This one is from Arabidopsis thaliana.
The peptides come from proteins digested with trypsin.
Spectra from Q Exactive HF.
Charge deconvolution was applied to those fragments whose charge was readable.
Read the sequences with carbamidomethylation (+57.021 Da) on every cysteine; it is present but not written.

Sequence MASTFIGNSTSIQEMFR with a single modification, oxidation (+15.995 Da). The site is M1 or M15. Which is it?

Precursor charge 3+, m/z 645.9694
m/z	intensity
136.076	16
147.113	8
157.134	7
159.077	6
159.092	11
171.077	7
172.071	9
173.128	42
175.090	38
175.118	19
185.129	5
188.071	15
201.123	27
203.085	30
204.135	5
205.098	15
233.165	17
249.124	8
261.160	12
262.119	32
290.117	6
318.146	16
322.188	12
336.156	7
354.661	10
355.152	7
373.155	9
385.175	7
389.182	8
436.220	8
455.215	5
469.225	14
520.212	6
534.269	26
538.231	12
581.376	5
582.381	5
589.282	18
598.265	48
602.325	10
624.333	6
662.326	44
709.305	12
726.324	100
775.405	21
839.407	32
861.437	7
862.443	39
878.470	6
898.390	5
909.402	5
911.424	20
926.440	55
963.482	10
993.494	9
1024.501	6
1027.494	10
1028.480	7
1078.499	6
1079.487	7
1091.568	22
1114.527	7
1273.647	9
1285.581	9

The observation of y5 at 726.324, y6 at 839.407 and y7 at 926.440 is consistent with M15 and inconsistent with M1. It sits on M15: MASTFIGNSTSIQEM(+15.99)FR.

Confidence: 99%
Fragment assignments: y5 at 726.324, y7 at 926.440, y4 at 598.265, y5-64 at 662.326, internal SI-28 at 173.128, y7-64 at 862.443, a2 at 175.090, y6 at 839.407, a3 at 262.119, b2 at 203.085, internal SI at 201.123, y4-64 at 534.269, y6-64 at 775.405, y1 at 175.118, internal FI-28 at 233.165, internal STF-18 at 318.146, y3 at 469.225, y2 at 322.188, y5-17 at 709.305, internal FI at 261.160, b5 at 538.231, y5-18^2 at 354.661, y8 at 1027.494, internal GN at 172.071, y11 at 1285.581, b4-18 at 373.155, internal TF at 249.124, internal STF at 336.156, y5-17^2 at 355.152, y9 at 1114.527, b11-18 at 1079.487, b3 at 290.117, internal AS at 159.077, b9 at 909.402, y7-17^2 at 455.215